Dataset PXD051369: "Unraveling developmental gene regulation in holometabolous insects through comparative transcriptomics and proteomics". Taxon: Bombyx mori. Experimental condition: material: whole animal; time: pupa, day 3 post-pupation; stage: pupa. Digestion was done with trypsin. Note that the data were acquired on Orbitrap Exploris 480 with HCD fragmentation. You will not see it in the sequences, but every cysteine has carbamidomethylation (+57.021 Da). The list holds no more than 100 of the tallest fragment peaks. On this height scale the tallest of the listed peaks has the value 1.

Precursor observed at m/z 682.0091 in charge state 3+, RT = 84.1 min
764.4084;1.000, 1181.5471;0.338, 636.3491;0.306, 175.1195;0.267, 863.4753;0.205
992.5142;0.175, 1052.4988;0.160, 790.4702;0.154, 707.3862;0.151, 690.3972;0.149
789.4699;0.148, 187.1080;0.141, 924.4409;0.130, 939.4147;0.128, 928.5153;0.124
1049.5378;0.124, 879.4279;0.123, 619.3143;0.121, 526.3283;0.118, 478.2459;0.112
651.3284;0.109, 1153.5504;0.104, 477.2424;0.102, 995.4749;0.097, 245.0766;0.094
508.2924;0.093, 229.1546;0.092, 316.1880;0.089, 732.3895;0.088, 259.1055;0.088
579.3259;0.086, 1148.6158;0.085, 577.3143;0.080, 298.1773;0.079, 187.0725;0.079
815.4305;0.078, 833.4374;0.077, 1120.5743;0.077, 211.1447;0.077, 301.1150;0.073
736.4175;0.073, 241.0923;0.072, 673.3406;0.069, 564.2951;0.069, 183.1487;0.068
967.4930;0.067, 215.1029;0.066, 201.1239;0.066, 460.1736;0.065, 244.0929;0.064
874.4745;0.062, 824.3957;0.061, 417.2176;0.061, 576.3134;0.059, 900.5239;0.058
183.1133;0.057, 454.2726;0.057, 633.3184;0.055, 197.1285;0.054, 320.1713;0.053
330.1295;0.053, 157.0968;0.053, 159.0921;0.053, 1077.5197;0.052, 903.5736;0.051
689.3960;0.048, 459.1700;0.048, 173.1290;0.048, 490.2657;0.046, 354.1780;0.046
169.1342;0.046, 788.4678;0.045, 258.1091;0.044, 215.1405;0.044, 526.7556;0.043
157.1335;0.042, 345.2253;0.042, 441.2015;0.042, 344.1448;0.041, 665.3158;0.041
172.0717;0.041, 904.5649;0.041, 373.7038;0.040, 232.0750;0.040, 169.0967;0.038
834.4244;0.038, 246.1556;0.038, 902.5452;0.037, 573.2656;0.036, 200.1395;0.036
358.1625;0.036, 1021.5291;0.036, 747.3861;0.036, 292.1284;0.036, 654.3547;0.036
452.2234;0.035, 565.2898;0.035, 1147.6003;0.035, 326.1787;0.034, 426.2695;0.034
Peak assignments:
m/z 175.1195: y1
m/z 246.1556: y2
m/z 345.2253: y3
m/z 508.2924: y4
m/z 579.3259: y5
m/z 636.3491: y6
m/z 707.3862: y7
m/z 863.4753: y9
m/z 992.5142: y10
m/z 1049.5378: y11
m/z 1120.5743: y12
m/z 320.1713: b2
m/z 564.2951: b4
m/z 651.3284: b5
m/z 764.4084: b6
m/z 924.4409: b7
m/z 995.4749: b8
m/z 1052.4988: b9
m/z 526.7556: b9^2
m/z 1181.5471: b10
m/z 619.3143: y6-17
m/z 633.3184: b5-18
m/z 747.3861: b6-17
m/z 373.7038: b6-18^2
m/z 736.4175: a6
m/z 1153.5504: a10
m/z 157.0968: internal VG
m/z 173.1290: internal SL-28
m/z 183.1133: internal SL-18
m/z 187.0725: internal GE
m/z 201.1239: internal SL
m/z 232.0750: internal CA
m/z 258.1091: internal AGE
m/z 292.1284: internal GAY
Interpretation: RYPFSLCAGEVGAGAYVAR
Estimated confidence: 99%
Alternative assignments: nothing close
PTMs: only the fixed ones | Monoisotopic mass: 2042.9996 Da | Precursor error: +2.9 ppm | Intensity explained: 50% | Bond coverage: 15 of 18 | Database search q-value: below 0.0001 | Protein: Hemocytin (P98092) | Position in protein: 446-464 | Order taken from the database: R1-Y2, P3-F4, V11-G12